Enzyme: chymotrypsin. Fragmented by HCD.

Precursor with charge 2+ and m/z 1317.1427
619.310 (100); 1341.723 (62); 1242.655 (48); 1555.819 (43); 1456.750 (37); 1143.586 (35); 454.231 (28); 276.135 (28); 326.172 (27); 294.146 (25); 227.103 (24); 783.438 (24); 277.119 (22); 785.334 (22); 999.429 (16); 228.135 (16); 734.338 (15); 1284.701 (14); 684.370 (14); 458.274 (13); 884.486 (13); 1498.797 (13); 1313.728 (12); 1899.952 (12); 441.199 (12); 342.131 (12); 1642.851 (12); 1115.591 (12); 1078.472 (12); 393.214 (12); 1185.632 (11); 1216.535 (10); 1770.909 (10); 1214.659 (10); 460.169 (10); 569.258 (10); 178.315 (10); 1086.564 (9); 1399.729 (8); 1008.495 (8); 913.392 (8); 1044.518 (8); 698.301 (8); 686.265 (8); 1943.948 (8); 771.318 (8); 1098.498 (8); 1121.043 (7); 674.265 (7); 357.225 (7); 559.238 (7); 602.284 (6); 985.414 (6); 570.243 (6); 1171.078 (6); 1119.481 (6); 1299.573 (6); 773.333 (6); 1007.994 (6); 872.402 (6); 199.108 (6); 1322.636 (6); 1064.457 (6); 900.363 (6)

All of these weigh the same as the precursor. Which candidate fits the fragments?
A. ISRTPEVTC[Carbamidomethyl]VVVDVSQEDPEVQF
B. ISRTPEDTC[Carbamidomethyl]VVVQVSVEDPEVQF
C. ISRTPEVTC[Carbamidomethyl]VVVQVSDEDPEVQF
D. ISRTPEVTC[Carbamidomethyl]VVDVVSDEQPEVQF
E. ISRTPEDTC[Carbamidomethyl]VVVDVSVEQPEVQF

(A)

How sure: very strong
Labelled peaks: 294.146 -> y2, 393.214 -> y3, 619.310 -> y5, 734.338 -> y6, 1078.472 -> y9, 357.225 -> b3, 458.274 -> b4, 684.370 -> b6, 783.438 -> b7, 884.486 -> b8, 1044.518 -> b9, 1143.586 -> b10, 1242.655 -> b11, 1341.723 -> b12, 1456.750 -> b13, 1555.819 -> b14, 1642.851 -> b15, 1770.909 -> b16, 1899.952 -> b17, 1007.994 -> b18 2+, 1121.043 -> b20 2+, 276.135 -> y2-H2O, 277.119 -> y2-NH3, 602.284 -> y5-NH3, 1115.591 -> a10, 1214.659 -> a11, 1313.728 -> a12, 199.108 -> int(TP), 227.103 -> int(PE), 228.135 -> int(VQ), 326.172 -> int(PEV), 342.131 -> int(EDP), 441.199 -> int(DPEV), 454.231 -> int(PEVQ), 460.169 -> int(SQED), 1008.495 -> b18 2+ M+1